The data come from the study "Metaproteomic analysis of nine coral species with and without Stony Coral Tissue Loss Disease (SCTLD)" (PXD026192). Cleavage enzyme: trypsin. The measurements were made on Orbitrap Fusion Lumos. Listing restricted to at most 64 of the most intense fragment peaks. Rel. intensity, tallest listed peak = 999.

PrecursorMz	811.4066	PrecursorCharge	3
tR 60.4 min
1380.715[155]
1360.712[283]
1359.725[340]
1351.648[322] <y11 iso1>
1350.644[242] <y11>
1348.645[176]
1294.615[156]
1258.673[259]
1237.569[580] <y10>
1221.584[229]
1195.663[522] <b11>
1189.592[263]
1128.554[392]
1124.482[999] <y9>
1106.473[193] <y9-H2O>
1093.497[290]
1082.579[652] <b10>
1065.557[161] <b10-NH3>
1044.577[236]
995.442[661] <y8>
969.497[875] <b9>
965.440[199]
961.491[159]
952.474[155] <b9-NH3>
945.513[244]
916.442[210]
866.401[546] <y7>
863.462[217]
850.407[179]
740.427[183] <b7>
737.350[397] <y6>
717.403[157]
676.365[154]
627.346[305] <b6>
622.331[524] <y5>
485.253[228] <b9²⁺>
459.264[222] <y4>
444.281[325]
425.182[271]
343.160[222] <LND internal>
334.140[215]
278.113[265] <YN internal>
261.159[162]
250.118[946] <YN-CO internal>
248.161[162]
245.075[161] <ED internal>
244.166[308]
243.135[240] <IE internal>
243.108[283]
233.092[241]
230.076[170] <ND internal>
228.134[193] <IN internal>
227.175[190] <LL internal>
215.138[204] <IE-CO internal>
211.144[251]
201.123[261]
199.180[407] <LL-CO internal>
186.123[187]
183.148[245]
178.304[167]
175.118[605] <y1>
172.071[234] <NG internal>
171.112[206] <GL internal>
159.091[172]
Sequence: KAINEALNDLLIEEEDYNGLR, probability 0.90
Modifications: none; Theoretical neutral mass: 2431.2231 Da; Intensity explained: 61%; Bond coverage: 12 of 20; Observed mass: 2431.198 Da